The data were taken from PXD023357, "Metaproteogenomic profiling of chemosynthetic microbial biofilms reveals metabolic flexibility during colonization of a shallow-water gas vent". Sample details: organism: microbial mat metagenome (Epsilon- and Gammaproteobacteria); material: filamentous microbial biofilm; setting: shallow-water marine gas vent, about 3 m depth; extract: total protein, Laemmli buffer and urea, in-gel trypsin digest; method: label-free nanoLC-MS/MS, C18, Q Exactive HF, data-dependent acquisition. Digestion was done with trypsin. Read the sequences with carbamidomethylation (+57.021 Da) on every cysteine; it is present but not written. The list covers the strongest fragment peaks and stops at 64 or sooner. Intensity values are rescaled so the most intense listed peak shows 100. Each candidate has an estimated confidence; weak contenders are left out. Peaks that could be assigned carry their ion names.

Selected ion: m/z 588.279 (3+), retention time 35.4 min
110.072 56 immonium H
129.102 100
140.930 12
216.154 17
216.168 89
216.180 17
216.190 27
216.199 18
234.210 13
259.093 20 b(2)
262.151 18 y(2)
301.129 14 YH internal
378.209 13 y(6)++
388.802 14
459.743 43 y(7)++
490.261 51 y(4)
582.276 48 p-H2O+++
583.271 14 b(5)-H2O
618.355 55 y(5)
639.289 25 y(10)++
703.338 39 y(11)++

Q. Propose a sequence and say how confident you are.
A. EEVKDEDYHKVESR
Estimated confidence: confident, 99%
Other candidates: none close

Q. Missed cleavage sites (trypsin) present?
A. Yes: after K4 and K10 (2 in all).

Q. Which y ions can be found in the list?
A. y2, y4, y5, y6, y7, y10 and y11.

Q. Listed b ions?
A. b2.